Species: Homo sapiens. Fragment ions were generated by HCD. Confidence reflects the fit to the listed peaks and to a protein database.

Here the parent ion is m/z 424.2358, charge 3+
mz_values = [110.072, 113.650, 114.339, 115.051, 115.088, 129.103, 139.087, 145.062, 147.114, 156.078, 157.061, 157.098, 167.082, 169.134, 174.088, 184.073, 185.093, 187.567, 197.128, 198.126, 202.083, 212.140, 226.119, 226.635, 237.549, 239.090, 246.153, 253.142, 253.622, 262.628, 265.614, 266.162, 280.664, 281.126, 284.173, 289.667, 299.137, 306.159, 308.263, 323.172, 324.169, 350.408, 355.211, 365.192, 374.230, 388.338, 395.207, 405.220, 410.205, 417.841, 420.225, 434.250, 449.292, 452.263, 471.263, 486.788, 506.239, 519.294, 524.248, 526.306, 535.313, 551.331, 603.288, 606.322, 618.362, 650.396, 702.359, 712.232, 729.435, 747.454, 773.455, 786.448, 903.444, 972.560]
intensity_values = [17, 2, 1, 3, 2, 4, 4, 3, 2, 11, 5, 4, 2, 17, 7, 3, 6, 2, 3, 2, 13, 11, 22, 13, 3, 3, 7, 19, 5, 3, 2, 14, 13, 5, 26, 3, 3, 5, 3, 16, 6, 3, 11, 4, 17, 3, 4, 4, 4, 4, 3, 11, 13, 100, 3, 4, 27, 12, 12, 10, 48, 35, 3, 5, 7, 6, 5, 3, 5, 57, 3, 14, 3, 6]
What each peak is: 110.072 (immonium H) | 115.051 (b2) | 129.103 (y1-H2O) | 145.062 (int GS) | 147.114 (y1) | 157.098 (int SP-CO) | 167.082 (int SP-H2O) | 169.134 (int PV-CO) | 174.088 (a3) | 184.073 (b3-H2O) | 185.093 (int SP) | 197.128 (int PV) | 198.126 (int PQ-CO) | 202.083 (b3) | 226.119 (int PQ) | 226.635 (y4 2+) | 266.162 (y2-H2O) | 281.126 (b4-H2O) | 284.173 (y2) | 299.137 (b4) | 306.159 (int PAH) | 323.172 (int PPQ) | 355.211 (y3) | 374.230 (y7 2+) | 410.205 (int SPPQ) | 420.225 (int PPQP) | 434.250 (y4-H2O) | 452.263 (y4) | 486.788 (y9 2+) | 506.239 (b6-H2O) | 519.294 (int PPQPV) | 524.248 (b6) | 535.313 (y10 2+) | 551.331 (y5) | 603.288 (b7-H2O) | 618.362 (int PPQPVV) | 650.396 (y6) | 702.359 (b8-H2O) | 747.454 (y7) | 972.560 (y9)
Putative peptide: GGSPPQPVVPAHK
Assignment confidence: 99%
Competing matches: none found
Modifications: none | Molecular formula: C57H91N17O16 | Precursor mass error: +2.0 ppm | Share of listed intensity explained: 75% | Cleavages seen: 10 of 12 | Protein: Nucleoporin NUP35 (NUP35, Q8NFH5)